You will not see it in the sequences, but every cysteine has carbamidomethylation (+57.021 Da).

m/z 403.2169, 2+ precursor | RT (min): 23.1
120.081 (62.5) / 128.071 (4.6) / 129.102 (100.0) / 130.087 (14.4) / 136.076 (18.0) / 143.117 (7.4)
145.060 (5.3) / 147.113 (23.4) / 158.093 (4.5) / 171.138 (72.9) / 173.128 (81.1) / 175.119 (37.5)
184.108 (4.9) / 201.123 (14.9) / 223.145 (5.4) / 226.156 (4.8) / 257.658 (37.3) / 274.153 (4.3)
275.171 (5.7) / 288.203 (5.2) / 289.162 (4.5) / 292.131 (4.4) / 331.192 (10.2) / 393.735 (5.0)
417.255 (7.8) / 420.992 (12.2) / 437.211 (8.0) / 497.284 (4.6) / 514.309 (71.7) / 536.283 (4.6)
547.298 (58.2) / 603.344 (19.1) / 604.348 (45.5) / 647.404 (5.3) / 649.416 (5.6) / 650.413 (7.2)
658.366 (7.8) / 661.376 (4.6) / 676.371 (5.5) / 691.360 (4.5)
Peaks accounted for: imm. F at 120.08, b2 at 145.06, y1-NH3 at 158.09, y1 at 175.12, y4^2 at 257.66, y2 at 289.16, b3 at 292.13, y5^2 at 331.19, y3 at 417.26, y4-NH3 at 497.28, y4 at 514.31, y5 at 661.38
Likeliest peptide: SGFPKNR, 98%
Mods: none; Molecular formula: C35H56N12O10; Theoretical neutral mass: 804.4242 Da; Explained intensity: 31%; Cleavages seen: 5 of 6; Residues whose order the peaks leave open: S1-G2

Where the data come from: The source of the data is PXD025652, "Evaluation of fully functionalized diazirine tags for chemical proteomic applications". Biological source: Homo sapiens. Protein digestion was performed with trypsin. Peptides were fragmented with HCD and the spectra were recorded on Orbitrap Fusion Lumos.